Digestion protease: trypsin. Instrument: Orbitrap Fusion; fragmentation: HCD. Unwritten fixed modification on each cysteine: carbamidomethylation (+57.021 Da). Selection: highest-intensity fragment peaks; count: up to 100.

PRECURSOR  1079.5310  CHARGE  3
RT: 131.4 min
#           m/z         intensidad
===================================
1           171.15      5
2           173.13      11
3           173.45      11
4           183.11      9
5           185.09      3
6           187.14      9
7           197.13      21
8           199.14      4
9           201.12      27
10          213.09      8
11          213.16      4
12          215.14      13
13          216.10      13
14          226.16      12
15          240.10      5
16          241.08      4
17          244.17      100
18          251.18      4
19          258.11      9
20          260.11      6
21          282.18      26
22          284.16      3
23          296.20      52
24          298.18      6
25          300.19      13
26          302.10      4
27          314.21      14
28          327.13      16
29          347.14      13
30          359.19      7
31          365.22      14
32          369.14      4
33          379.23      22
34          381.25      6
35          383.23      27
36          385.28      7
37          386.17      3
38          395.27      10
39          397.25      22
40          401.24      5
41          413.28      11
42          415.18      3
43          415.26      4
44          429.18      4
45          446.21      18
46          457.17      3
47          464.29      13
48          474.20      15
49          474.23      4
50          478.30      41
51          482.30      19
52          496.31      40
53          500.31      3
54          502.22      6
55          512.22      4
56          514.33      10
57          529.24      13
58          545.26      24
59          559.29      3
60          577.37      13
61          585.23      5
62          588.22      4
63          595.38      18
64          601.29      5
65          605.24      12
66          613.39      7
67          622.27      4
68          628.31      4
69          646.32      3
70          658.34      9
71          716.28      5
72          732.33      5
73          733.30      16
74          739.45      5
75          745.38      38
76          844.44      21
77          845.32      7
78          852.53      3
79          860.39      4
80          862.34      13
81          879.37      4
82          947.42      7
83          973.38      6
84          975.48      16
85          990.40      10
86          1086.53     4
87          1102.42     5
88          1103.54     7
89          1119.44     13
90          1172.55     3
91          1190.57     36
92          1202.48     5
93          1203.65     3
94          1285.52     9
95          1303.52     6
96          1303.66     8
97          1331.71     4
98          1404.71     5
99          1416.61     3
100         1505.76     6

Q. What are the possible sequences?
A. ITVVTVPDNFMQEQETTISQMVSLADDPK
Probability: 0.99

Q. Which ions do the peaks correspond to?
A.
* 171.15 = internal VV-CO
* 173.13 = internal TV-CO
* 183.11 = internal TV-H2O
* 185.09 = internal PD-CO
* 187.14 = a2
* 197.13 = b2-H2O
* 199.14 = internal VV
* 201.12 = internal TV
* 213.09 = internal PD
* 215.14 = b2
* 216.10 = internal SQ
* 226.16 = y2-H2O
* 240.10 = internal QE-H2O
* 244.17 = y2
* 258.11 = internal QE
* 260.11 = internal MQ
* 282.18 = internal TVV-H2O
* 296.20 = b3-H2O
* 298.18 = internal TVP
* 300.19 = internal TVV
* 302.10 = internal ADD
* 314.21 = b3
* 327.13 = internal PDN
* 347.14 = internal SQM
* 359.19 = y3
* 385.28 = a4
* 386.17 = internal QEQ
* 395.27 = b4-H2O
* 397.25 = internal VTVP
* 401.24 = internal TVVT
* 413.28 = b4
* 415.18 = internal LADD
* 446.21 = internal SQMV
* 474.20 = internal PDNF
* 496.31 = b5-H2O
* 514.33 = b5
* 545.26 = y5
* 595.38 = b6-H2O
* 605.24 = internal PDNFM
* 613.39 = b6
* 658.34 = y6
* 733.30 = internal PDNFMQ
* 745.38 = y7
* 844.44 = y8
* 975.48 = y9
* 1086.53 = y10-NH3
* 1103.54 = y10
* 1190.57 = y11
* 1303.66 = y12
* 1404.71 = y13
* 1505.76 = y14